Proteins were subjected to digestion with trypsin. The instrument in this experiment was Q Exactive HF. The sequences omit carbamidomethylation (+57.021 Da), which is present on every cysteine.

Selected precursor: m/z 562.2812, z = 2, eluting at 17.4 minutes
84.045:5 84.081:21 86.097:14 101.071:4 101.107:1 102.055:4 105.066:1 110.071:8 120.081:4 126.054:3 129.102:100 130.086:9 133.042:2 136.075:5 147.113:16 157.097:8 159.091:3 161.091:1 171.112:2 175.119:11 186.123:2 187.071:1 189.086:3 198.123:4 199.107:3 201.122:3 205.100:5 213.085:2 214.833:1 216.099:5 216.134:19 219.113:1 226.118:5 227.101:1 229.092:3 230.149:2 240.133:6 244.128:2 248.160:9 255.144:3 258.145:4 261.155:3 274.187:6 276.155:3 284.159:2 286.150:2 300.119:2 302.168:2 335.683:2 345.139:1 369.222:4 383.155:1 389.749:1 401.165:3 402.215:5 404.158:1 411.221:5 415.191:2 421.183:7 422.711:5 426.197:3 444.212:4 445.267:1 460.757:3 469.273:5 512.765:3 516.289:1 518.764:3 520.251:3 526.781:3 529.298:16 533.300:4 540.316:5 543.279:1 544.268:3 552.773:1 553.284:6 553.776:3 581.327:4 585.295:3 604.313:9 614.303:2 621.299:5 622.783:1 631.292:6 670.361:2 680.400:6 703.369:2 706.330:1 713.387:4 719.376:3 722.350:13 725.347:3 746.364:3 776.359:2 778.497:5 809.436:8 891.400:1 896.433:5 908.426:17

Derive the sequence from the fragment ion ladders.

The precursor appears at m/z 562.2812 with charge 2+; its neutral mass is 1122.548 Da.

From the C-terminus, the y series, with water plus one proton (19.018) as its origin:
y1 147.113: +128.095 = K
y2 261.155: +114.042 = N
y3 421.183: +160.028 = C(+57.02)
y4 520.251: +99.068 = V
y5 621.299: +101.048 = T
y6 722.350: +101.051 = T
y7 908.426: +186.076 = W
From the last y ion to the whole peptide (MH+): 215.13 = a gap consistent with K + S

b ladder (N-terminus first), start = proton (1.007):
b2 216.134: +215.127 = a gap consistent with K + S
b3 402.215: +186.081 = W
b5 604.313: +202.098 = maybe T + T
b6 703.369: +99.056 = V
Delta mass, final b ion to full peptide (MH+ minus water): 402.18 = an unread stretch

Putting the steps together: <215.127>WTTVCNK. This is not a full sequence.

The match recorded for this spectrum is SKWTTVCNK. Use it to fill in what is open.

SK accounts for the 215.127 gap (calc. 215.127).
Its calculated mass is 1122.549 Da, and the precursor gives 1122.548.

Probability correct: 99%
Labelled peaks: 129.102 y1-18 | 84.081 K-17 immonium | 216.134 b2 | 908.426 y7 | 147.113 y1 | 722.350 y6 | 604.313 b5 | 130.086 y1-17 | 421.183 y3 | 553.284 precursor-18(2+) | 402.215 b3 | 621.299 y5 | 198.123 b2-18 | 553.776 precursor-17(2+) | 261.155 y2 | 159.091 W immonium | 199.107 b2-17 | 518.764 y8(2+) | 520.251 y4 | 133.042 C(cam) immonium | 244.128 y2-17 | 703.369 b6 | 302.168 int(TTV) | 284.159 int(TTV-18) | 101.107 K immonium | 404.158 y3-17 | 891.400 y7-17
Likely interfering peptide: ADKEVAVYTK (2+, m/z 562.30): 187.071 b2 | 248.160 y2 | 411.221 y3 | 543.279 b5 | 581.327 y5 | 809.436 y7